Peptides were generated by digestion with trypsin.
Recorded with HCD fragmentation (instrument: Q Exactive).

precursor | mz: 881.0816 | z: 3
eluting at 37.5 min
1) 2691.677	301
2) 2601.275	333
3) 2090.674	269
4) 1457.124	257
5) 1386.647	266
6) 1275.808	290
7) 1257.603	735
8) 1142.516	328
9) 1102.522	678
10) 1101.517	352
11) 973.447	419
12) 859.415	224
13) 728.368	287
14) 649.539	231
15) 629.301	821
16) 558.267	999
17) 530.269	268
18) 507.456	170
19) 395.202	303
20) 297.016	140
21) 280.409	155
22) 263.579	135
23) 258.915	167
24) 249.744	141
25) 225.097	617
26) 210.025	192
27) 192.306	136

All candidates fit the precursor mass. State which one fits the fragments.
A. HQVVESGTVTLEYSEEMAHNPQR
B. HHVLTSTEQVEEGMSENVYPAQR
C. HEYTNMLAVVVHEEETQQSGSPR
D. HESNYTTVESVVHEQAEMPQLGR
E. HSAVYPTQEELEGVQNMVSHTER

E = HSAVYPTQEELEGVQNMVSHTER. Tally of matched b and y ions: 0 for A, 0 for B, 0 for C, 0 for D and 11 for E.

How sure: 99%
Peaks accounted for: 558.267 -> b5, 629.301 -> y5, 1257.603 -> y11, 225.097 -> b2, 973.447 -> y8, 1101.517 -> y9, 1142.516 -> b10, 395.202 -> b4, 728.368 -> y6, 530.269 -> a5, 1386.647 -> y12, 859.415 -> y7